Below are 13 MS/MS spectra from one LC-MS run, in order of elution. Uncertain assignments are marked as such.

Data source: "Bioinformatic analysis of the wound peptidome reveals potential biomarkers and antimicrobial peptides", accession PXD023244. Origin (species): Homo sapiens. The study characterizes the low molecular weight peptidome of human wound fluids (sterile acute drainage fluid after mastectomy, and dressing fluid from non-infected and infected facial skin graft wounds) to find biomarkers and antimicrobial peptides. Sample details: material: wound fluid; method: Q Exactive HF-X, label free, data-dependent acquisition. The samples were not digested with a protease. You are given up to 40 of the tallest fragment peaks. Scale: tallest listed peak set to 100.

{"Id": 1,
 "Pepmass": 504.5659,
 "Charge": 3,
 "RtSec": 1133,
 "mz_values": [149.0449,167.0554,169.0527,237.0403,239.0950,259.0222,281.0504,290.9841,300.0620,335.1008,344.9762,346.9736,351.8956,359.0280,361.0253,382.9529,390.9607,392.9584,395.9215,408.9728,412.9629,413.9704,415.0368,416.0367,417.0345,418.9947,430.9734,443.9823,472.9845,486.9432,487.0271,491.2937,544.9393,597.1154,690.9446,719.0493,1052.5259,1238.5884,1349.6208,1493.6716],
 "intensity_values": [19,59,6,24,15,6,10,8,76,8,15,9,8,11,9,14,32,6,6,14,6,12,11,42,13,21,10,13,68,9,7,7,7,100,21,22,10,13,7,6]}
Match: GSEADHEGTHSTKR - 0.60
Ion assignments:
491.2937	y4
1052.5259	y9
1238.5884	y11
1349.6208	y12-H2O

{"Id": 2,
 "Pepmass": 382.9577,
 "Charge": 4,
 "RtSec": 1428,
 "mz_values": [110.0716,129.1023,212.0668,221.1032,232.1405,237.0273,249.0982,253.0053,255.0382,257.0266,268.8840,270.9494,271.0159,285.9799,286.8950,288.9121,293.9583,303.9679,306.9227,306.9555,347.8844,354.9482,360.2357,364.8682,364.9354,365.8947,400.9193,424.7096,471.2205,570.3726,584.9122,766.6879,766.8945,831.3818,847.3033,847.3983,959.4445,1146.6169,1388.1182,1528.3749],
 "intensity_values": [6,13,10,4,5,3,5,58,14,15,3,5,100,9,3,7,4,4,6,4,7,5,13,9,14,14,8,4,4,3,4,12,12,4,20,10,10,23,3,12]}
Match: [-17.0265]-QHNNRPTQPLKGR - 0.90
Modifications: cyclisation to pyroglutamate on the N-terminus
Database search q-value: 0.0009
Order taken from the database: Q1-H2, N3-T7, P9-L10, G12-R13
Ion assignments:
110.0716	H immonium
221.1032	a2
232.1405	y2
249.0982	b2
360.2357	y3
471.2205	b8-H2O^2
570.3726	y5
831.3818	b7
959.4445	b8

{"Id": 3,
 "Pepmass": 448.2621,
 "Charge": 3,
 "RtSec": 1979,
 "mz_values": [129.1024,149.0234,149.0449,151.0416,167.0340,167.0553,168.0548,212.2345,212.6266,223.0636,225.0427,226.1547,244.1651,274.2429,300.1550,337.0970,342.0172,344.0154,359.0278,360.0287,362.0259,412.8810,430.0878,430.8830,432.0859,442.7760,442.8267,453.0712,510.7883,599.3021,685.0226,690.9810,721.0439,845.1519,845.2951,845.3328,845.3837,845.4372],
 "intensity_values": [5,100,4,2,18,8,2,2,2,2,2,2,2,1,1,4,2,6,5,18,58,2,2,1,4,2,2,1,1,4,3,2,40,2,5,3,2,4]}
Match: KPPPPKVPEEPK - 0.90
Modifications: none
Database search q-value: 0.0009
Order taken from the database: K1-P2, P4-V7, P8-E10, P11-K12
Ion assignments:
129.1024	y1-H2O
226.1547	b2
244.1651	y2
300.1550	y5^2
510.7883	y9^2
599.3021	y5

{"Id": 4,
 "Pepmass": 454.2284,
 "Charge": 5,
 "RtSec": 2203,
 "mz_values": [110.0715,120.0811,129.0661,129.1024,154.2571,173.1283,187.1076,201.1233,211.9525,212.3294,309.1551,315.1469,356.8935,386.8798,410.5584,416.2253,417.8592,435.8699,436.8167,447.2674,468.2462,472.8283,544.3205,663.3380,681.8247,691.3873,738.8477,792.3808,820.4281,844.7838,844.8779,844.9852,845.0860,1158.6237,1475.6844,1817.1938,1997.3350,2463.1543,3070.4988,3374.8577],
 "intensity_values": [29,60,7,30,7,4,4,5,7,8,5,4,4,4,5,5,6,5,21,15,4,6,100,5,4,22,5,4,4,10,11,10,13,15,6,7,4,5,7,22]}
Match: TNTKESSSHHPGIAEFPSRGK - 0.90
Modifications: none
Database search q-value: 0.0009
Order taken from the database: T1-H10, P11-A14, S18-K21
Ion assignments:
110.0715	H immonium
120.0811	F immonium
129.1024	y1-H2O
187.1076	y2-NH3
386.8798	y11^3
447.2674	y4
468.2462	PGIAE internal
544.3205	y5
691.3873	y6
820.4281	y7
1158.6237	y11

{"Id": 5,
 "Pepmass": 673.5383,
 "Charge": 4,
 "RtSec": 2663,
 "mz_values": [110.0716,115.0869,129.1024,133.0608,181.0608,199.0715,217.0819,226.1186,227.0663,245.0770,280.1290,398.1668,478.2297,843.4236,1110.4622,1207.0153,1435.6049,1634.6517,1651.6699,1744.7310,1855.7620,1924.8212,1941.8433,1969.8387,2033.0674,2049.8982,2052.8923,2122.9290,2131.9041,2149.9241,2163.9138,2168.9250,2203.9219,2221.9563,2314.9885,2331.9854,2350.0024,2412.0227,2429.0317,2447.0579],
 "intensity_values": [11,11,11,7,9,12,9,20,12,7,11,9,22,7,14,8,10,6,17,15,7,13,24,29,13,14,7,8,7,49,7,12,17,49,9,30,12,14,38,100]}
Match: EDPQGDAAQKTDTSHHDQDHPTFN - 0.90
Modifications: none
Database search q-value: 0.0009
Order taken from the database: E1-D2, G5-D6, A7-K10, T11-D12, T13-H15, H16-H20, P21-T22
Ion assignments:
110.0716	H immonium
133.0608	y1
217.0819	a2
226.1186	PQ internal
227.0663	b2-H2O
245.0770	b2
280.1290	y2
398.1668	DPQG internal
478.2297	y4
1110.4622	y9
1435.6049	y12
1634.6517	y14-NH3
1651.6699	y14
2049.8982	y18
2203.9219	y20-H2O
2221.9563	y20
2331.9854	y21-H2O
2350.0024	y21
2412.0227	b22
2429.0317	y22-H2O
2447.0579	y22

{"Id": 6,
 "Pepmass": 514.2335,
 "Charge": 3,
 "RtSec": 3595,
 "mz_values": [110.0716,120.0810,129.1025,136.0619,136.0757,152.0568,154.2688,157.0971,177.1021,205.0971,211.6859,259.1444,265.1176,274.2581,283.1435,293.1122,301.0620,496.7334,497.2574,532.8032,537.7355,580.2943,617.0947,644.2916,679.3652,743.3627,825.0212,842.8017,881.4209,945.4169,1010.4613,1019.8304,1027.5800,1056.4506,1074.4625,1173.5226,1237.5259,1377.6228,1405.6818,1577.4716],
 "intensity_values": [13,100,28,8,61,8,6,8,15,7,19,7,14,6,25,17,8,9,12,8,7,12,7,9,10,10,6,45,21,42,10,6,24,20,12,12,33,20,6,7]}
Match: VGFYESDVM[+15.9949]GRGHA - 0.99
Modifications: oxidation on M9
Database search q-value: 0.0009
Order taken from the database: V1-G2, S6-D7, G10-A14
Ion assignments:
110.0716	H immonium
120.0810	F immonium
129.1025	a2
136.0757	Y immonium
157.0971	b2
177.1021	GF-CO internal
205.0971	GF internal
265.1176	YE-CO internal
293.1122	YE internal
497.2574	y5
537.7355	y10^2
580.2943	y6-CH4SO
644.2916	y6
679.3652	y7-CH4SO
743.3627	y7
881.4209	y9-CH4SO
945.4169	y9
1010.4613	y10-CH4SO
1056.4506	y10-H2O
1074.4625	y10
1173.5226	y11-CH4SO
1237.5259	y11
1377.6228	y13-CH4SO

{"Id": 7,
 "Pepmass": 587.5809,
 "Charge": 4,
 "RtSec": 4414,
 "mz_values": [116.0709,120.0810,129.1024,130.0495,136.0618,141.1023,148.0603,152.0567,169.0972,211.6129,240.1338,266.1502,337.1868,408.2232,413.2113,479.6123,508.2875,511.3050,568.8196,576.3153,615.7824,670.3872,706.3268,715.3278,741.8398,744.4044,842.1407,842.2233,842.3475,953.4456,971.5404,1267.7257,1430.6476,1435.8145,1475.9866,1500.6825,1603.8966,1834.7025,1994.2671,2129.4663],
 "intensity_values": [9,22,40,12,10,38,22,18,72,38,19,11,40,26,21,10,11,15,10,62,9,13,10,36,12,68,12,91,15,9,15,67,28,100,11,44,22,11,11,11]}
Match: APAPAPAPAPAPAPAKPKEEKIDL - 0.90
Modifications: none
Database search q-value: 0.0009
Order taken from the database: A1-P2, P6-A7, P8-A9, P10-A11, P12-A13, P14-K16, P17-L24
Ion assignments:
141.1023	a2
169.0972	b2
240.1338	b3
266.1502	PAP internal
337.1868	b4
408.2232	b5
576.3153	b7
744.4044	b9
971.5404	y8
1267.7257	y11
1435.8145	y13
1603.8966	y15

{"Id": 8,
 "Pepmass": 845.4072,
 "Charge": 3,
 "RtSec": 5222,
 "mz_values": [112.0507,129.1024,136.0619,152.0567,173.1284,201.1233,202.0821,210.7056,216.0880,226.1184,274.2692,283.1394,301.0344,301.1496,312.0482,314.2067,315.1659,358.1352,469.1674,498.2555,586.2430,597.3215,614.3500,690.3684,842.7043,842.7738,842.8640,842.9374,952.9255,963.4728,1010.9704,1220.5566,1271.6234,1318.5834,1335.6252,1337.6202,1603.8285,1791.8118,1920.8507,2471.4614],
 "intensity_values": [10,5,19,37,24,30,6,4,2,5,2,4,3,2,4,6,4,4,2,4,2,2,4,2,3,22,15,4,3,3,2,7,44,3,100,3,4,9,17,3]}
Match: SLLSNVEGDNAVPM[+15.9949]QHNNRPTQP - 0.90
Modifications: oxidation on M14
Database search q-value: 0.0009
Order taken from the database: S1-L2, S4-V6, G8-V12, P13-Q15, H16-P23
Ion assignments:
173.1284	a2
201.1233	b2
202.0821	SN internal
226.1184	y2-H2O
283.1394	SNV-H2O internal
301.1496	SNV internal
314.2067	b3
315.1659	LSN internal
358.1352	GDNA internal
498.2555	b5-NH3
597.3215	b6-NH3
614.3500	b6
963.4728	y8
1220.5566	y10-H2O
1271.6234	y11-CH4SO
1318.5834	y11-NH3
1335.6252	y11
1791.8118	y16
1920.8507	y17

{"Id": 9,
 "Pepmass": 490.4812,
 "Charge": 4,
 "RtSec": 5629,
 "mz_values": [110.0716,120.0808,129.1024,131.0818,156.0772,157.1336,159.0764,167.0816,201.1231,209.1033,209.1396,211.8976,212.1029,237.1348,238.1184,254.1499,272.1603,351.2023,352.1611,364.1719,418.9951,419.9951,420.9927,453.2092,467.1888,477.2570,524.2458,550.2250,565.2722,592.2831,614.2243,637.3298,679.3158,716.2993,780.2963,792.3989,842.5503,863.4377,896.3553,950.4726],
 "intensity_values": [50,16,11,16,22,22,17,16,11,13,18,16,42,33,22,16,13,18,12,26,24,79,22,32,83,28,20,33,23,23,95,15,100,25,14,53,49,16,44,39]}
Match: HVDDM[+15.9949]PNALSALSDLHAH - 0.99
Modifications: oxidation on M5
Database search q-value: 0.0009
Order taken from the database: H1-V2, P6-A8, H16-A17
Ion assignments:
110.0716	H immonium
131.0818	SA-CO internal
156.0772	y1
159.0764	SA internal
201.1231	LS internal
209.1033	y2-H2O
209.1396	a2
212.1029	PN internal
237.1348	b2
254.1499	ALS-H2O internal
272.1603	ALS internal
352.1611	b3
364.1719	y3
453.2092	SDLH internal
467.1888	b4
477.2570	y4
550.2250	b5-CH4SO
592.2831	y5
614.2243	b5
679.3158	y6
792.3989	y7
863.4377	y8
896.3553	b8
950.4726	y9

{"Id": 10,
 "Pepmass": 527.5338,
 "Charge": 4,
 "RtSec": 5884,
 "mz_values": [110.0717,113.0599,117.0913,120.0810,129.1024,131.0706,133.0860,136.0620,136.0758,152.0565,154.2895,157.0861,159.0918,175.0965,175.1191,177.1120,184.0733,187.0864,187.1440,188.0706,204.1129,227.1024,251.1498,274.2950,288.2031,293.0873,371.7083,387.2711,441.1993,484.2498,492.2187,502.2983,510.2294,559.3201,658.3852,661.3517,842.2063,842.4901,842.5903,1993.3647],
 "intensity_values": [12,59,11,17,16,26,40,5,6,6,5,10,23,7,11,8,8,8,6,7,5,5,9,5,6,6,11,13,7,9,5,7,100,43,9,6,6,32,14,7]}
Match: FDRTGDSKITLSQVGDVLR - 0.90
Modifications: none
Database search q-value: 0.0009
Order taken from the database: F1-Q13
Ion assignments:
120.0810	F immonium
175.1191	y1
288.2031	y2
387.2711	y3
502.2983	y4
559.3201	y5
658.3852	y6

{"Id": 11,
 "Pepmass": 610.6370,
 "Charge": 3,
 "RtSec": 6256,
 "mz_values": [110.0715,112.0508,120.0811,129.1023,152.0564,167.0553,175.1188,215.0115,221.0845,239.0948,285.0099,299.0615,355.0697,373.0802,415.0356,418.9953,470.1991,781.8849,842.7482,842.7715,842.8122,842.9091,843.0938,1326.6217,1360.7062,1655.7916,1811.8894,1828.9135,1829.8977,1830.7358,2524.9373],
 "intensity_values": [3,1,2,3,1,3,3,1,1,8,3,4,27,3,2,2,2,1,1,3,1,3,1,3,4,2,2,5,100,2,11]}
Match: [-17.0265]-QRSDLSRELEEISER - 0.90
Modifications: cyclisation to pyroglutamate on the N-terminus
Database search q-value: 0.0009
Order taken from the database: Q1-R2, S3-D4, L5-E11, I12-E14
Ion assignments:
175.1188	y1
470.1991	b4
781.8849	y13^2
1326.6217	b11
1360.7062	y11
1655.7916	b14
1829.8977	precursor

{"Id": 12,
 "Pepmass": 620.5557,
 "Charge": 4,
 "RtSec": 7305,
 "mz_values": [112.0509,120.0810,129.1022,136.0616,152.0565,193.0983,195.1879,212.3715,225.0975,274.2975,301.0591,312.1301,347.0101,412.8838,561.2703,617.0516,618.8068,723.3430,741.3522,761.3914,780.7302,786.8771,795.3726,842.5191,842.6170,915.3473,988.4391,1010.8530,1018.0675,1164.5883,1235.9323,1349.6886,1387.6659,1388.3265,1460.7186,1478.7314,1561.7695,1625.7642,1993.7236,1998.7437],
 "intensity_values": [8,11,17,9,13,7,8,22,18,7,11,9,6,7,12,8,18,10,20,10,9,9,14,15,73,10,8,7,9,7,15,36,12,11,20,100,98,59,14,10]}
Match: SHSLTTNIM[+15.9949]EILRGDFSSANNR - 0.90
Modifications: oxidation on M9
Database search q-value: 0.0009
Order taken from the database: S1-H2, L4-N7, L12-D15, F16-S17, S18-R22
Ion assignments:
120.0810	F immonium
225.0975	b2
312.1301	b3
561.2703	y5
618.8068	y11^2
723.3430	b7-H2O
741.3522	b7
795.3726	y7
1349.6886	y12
1460.7186	y13-H2O
1478.7314	y13
1561.7695	y14-CH4SO
1625.7642	y14

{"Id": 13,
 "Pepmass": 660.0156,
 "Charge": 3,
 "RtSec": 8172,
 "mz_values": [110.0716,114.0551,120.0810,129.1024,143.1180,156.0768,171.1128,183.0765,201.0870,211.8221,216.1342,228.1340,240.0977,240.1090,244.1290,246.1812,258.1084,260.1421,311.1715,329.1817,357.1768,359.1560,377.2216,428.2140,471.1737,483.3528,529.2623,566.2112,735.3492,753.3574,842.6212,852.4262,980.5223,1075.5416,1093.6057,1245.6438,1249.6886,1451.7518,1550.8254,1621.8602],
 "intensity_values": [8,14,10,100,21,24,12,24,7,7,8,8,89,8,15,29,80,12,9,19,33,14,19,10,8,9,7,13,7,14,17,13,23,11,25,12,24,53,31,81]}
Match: [+42.0106]-ASGVAVSDGVIKVFNDMKV - 0.99
Modifications: acetylation on the N-terminus
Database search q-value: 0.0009
Order taken from the database: S7-D8, G9-V10, F14-D16, K18-V19
Ion assignments:
114.0551	b1
120.0810	F immonium
143.1180	VA-CO internal
171.1128	VA internal
183.0765	b2-H2O
201.0870	b2
228.1340	GVA internal
240.0977	b3-H2O
244.1290	SGV internal
246.1812	y2
258.1084	b3
260.1421	MK internal
329.1817	a4
357.1768	b4
359.1560	VSDG internal
377.2216	y3
428.2140	b5
735.3492	y6-H2O
753.3574	y6
852.4262	y7
980.5223	y8
1093.6057	y9
1249.6886	y11
1451.7518	y13
1550.8254	y14
1621.8602	y15